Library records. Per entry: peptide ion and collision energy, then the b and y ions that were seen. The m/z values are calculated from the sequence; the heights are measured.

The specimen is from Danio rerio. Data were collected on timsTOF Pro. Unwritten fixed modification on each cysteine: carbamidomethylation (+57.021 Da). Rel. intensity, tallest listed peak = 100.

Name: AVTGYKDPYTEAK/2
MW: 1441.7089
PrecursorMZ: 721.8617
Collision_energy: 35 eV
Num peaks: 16
218.150 91 y2
329.182 100 b4
347.193 44 y3
448.240 19 y4
492.245 21 b5
611.304 23 y5
708.356 100 y6
735.367 74 b7
823.383 93 y7
832.420 16 b8
951.478 35 y8
995.483 60 b9
1096.531 42 b10
1114.542 58 y9
1225.574 40 b11
1272.611 42 y11

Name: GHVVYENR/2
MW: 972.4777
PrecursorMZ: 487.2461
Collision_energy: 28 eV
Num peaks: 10
195.088 57 b2
289.162 80 y2
294.156 34 b3
393.224 15 b4
418.204 47 y3
581.268 39 y4
680.336 84 y5
685.330 36 b6
779.405 100 y6
799.373 14 b7

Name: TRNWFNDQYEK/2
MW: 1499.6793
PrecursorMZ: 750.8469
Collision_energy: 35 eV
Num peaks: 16
258.156 48 b2
276.155 69 y2
372.199 23 b3
439.219 26 y3
558.278 14 b4
567.277 100 y4
682.304 17 y5
705.347 62 b5
796.347 44 y6
819.390 26 b6
934.417 38 b7
943.416 60 y7
1062.475 12 b8
1129.495 49 y8
1225.538 31 b9
1243.538 17 y9

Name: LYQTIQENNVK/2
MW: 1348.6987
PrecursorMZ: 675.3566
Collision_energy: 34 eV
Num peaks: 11
277.155 100 b2
360.224 26 y3
405.213 26 b3
474.267 22 y4
506.261 10 b4
603.310 46 y5
731.368 32 y6
844.452 25 y7
945.500 34 y8
1073.559 42 y9
1236.622 32 y10

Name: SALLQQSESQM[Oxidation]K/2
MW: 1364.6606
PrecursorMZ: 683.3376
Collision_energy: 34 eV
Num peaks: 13
272.160 100 b3
294.148 12 y2
385.245 37 b4
509.239 60 y4
513.303 41 b5
638.281 37 y5
641.362 34 b6
725.313 47 y6
728.394 44 b7
853.372 51 y7
944.468 58 b9
981.431 53 y8
1094.515 67 y9

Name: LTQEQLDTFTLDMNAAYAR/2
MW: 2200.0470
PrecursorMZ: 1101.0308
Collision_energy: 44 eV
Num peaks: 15
246.156 55 y2
343.198 65 b3
472.240 33 b4
480.257 52 y4
551.294 85 y5
600.299 29 b5
665.337 55 y6
713.383 64 b6
796.377 52 y7
911.404 100 y8
1024.488 35 y9
1125.536 14 y10
1272.604 30 y11
1405.685 17 b12
1601.763 20 y14

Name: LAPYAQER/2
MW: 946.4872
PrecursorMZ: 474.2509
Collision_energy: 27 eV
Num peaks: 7
304.162 96 y2
432.220 51 y3
503.257 21 y4
666.321 49 y5
763.373 23 y6
773.383 100 b7
834.410 98 y7

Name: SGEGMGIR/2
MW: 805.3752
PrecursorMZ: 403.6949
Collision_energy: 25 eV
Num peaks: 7
274.103 24 b3
345.224 66 y3
476.265 43 y4
519.187 53 b6
533.286 100 y5
662.329 63 y6
719.350 25 y7

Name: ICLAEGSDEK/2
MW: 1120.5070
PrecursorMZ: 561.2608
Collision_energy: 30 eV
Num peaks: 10
274.122 75 b2
276.155 39 y2
387.206 69 b3
391.182 75 y3
478.214 76 y4
535.236 100 y5
664.278 15 y6
735.316 95 y7
848.400 100 y8
1008.430 92 y9

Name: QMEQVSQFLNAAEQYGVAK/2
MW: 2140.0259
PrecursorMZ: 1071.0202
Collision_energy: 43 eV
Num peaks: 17
218.150 90 y2
317.218 94 y3
374.240 92 y4
389.149 71 b3
517.208 83 b4
537.303 65 y5
616.276 65 b5
665.362 17 y6
703.308 38 b6
794.404 58 y7
831.367 50 b7
865.441 100 y8
936.479 52 y9
978.435 87 b8
1050.521 17 y10
1091.519 48 b9
1525.765 19 y14

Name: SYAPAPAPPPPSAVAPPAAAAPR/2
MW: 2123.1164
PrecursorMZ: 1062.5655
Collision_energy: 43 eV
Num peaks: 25
251.103 58 b2
272.172 79 y2
322.140 31 b3
414.246 61 y4
419.193 75 b4
485.283 54 y5
490.230 100 b5
556.320 44 y6
587.282 28 b6
653.373 57 y7
658.320 62 b7
750.426 86 y8
755.372 39 b8
821.463 33 y9
852.425 46 b9
920.531 25 y10
949.478 15 b10
991.568 15 y11
1046.531 12 b11
1133.563 14 b12
1204.600 43 b13
1369.759 31 y15
1374.705 12 b15
1466.811 12 y16
1471.758 32 b16

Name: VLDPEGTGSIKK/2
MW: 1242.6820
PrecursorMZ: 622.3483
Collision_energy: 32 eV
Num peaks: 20
213.160 6 b2
275.208 5 y2
328.187 21 b3
388.292 6 y3
425.239 2 b4
475.324 3 y4
532.345 12 y5
554.282 3 b5
611.304 1 b6
633.393 6 y6
690.414 39 y7
712.351 4 b7
769.373 2 b8
819.457 29 y8
856.405 2 b9
916.510 100 y9
969.489 2 b10
1031.537 32 y10
1097.584 1 b11
1144.621 3 y11

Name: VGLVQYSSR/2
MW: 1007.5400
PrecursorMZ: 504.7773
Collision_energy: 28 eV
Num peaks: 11
270.181 22 b3
349.183 14 y3
369.250 17 b4
497.308 15 b5
512.246 46 y4
640.305 100 y5
660.372 6 b6
739.373 36 y6
747.404 18 b7
852.457 14 y7
909.479 45 y8